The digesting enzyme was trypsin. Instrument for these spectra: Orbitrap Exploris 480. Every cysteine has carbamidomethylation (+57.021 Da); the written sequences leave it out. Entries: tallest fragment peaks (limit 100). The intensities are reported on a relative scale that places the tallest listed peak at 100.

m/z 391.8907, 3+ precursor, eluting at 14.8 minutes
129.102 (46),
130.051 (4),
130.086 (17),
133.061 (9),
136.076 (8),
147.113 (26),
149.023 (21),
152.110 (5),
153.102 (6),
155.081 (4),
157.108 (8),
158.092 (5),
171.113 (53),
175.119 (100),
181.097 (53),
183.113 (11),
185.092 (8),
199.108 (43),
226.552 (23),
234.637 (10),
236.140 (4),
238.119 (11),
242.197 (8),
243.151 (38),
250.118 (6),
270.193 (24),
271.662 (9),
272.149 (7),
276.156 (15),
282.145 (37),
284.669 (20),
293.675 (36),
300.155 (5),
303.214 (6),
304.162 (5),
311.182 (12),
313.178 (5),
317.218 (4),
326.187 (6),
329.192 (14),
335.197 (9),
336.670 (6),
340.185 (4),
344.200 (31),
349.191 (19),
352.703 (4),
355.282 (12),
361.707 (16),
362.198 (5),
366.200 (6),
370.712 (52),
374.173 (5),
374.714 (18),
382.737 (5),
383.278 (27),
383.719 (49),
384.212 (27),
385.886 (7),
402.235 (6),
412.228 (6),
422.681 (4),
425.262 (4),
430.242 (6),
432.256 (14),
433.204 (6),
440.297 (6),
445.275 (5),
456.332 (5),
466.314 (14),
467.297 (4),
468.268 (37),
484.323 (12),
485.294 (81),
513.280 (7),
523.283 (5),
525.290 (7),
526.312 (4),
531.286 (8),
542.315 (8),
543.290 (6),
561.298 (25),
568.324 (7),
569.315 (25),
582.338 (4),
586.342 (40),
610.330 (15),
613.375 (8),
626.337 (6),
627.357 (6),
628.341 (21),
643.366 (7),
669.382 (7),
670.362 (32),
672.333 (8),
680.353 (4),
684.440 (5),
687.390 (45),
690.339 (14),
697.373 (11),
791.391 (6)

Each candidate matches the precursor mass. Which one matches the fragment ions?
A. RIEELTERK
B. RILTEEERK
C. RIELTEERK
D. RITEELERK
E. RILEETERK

Answer: B
The b and y ions that match come to 5 for A, 10 for B, 7 for C, 5 for D and 7 for E.

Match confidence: 99%
Assignments: y1-H2O at 129.102; y1-NH3 at 130.086; y1 at 147.113; y2^2 at 152.110; a2 at 242.197; b2 at 270.193; y4-H2O^2 at 272.149; y2 at 303.214; y5-H2O^2 at 336.670; a3 at 355.282; b3 at 383.278; p-H2O^3 at 385.886; y3 at 432.256; a4 at 456.332; b4-H2O at 466.314; b4-NH3 at 467.297; b4 at 484.323; y4-H2O at 543.290; y4 at 561.298; y5-H2O at 672.333; y5 at 690.339; y6 at 791.391